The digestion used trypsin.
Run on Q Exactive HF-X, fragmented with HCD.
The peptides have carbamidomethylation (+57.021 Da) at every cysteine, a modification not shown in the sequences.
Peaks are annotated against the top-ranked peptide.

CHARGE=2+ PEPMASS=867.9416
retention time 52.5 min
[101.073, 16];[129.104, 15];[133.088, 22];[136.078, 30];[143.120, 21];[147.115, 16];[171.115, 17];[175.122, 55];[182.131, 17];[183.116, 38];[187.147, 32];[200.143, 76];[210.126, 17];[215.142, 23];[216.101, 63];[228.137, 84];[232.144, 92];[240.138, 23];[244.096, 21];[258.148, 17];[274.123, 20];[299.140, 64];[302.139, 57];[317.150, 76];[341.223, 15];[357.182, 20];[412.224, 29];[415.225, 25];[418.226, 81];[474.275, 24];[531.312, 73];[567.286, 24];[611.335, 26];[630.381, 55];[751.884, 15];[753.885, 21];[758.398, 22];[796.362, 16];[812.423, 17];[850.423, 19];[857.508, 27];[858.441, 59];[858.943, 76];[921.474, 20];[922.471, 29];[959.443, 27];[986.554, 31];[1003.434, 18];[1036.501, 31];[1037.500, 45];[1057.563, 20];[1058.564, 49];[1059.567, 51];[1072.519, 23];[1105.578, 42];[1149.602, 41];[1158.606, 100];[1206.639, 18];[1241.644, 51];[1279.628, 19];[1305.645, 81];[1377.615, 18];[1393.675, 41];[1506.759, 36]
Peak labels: y1 = 175.122 | b2 = 216.101 | y2 = 232.144 | b3-H2O = 299.140 | b3 = 317.150 | ENI internal = 357.182 | b4-H2O = 412.224 | y3 = 418.226 | y4 = 531.312 | y5 = 630.381 | y13-NH3^2 = 751.884 | y7 = 857.508 | y8 = 986.554 | y10 = 1158.606 | y11-CH4SO = 1241.644 | y11 = 1305.645
Candidates: {"TNTIM(ox)GDENIVLWGR": "very strong"}
Precursor mass error: +16.1 ppm | Explained intensity: 39% | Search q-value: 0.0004 | Neutral mass: 1733.869 Da | Order taken from the database: T1-N2, G6-D7, N9-I10
Looks chimeric with: SDVLLTPHIAFYTEK [z=2] - y1 = 147.115 | b3 = 302.139 | b4 = 415.225 | y9 = 1105.578 | y10 = 1206.639